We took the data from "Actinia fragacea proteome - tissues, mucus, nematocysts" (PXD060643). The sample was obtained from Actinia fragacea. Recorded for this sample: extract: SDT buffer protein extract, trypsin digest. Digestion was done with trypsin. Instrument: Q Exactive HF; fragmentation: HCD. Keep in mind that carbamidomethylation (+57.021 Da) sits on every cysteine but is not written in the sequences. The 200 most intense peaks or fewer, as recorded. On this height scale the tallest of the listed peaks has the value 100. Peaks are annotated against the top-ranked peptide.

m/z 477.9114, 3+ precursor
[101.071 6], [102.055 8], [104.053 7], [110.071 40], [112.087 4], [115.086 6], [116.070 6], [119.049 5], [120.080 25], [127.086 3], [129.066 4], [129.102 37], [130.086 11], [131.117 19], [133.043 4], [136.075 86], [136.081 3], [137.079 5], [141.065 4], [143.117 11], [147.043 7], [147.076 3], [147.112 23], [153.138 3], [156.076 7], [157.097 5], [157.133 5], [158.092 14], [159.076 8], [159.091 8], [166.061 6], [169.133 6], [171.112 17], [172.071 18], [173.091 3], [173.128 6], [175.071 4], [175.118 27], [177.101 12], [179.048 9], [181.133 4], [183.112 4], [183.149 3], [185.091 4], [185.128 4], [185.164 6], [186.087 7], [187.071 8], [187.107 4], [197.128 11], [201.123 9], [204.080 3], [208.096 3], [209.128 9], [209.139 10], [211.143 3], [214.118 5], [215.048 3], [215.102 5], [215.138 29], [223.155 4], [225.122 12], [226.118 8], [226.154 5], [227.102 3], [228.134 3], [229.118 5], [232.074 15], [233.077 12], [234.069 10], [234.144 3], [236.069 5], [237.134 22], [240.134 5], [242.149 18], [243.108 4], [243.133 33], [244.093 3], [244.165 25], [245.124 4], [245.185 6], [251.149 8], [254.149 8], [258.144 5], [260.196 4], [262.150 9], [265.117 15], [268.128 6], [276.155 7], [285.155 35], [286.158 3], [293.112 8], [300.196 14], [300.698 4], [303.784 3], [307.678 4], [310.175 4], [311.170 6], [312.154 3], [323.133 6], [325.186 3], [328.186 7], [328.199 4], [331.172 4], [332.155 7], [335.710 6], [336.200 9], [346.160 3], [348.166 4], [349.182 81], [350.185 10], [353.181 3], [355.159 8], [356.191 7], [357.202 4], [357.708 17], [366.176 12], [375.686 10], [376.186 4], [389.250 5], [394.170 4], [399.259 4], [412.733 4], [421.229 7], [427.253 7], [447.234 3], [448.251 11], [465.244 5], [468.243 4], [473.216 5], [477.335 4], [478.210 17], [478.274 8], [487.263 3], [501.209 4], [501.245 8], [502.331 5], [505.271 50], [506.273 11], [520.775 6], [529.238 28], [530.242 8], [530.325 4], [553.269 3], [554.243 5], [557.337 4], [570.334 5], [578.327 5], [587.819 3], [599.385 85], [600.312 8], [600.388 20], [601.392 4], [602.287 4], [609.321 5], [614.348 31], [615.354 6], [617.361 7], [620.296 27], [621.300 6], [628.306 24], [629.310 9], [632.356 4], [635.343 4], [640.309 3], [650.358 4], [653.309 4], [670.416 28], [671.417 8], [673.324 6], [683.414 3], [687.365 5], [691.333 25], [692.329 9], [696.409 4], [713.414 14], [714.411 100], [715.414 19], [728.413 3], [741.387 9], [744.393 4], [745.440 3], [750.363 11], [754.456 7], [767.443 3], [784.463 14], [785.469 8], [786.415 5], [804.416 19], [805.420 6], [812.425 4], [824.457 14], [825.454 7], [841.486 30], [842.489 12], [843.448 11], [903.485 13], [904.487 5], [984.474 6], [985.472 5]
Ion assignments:
E immonium 102.055
H immonium 110.071
R-NH3 immonium 112.087
Y immonium 136.075
Y immonium M+1 137.079
y1-NH3 158.092
y1 175.118
ADG internal 244.093
y2-NH3 245.124
y2 262.150
a2 265.117
b2 293.112
y3-H2O 331.172
y3-NH3 332.155
VHV internal 336.200
EVH-H2O internal 348.166
y3 349.182
y3 M+1 350.185
EVH internal 366.176
y4 448.251
EVHV internal 465.244
y5-H2O 487.263
a4 501.245
y5 505.271
y5 M+1 506.273
y10++ 520.775
b4 529.238
b4 M+1 530.242
a5 600.312
y6-H2O 602.287
y6 620.296
y6 M+1 621.300
b5 628.306
b5 M+1 629.310
y7-H2O 673.324
y7 691.333
y7 M+1 692.329
b6 741.387
y8 804.416
y8 M+1 805.420
b7 812.425
y9 903.485
y9 M+1 904.487
b9 984.474
b9 M+1 985.472
Best candidate: YEVHVLADGVSSR
Posterior probability: 99%
Molecular formula: C62H98N18O21; Calculated monoisotopic mass: 1430.7154 Da; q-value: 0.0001; Protein match: Isochorismatase domain-containing protein 1-like (LOC116298467, A0A6P8I4K3); Position in protein: 127-139; Order not shown by the fragments: Y1-E2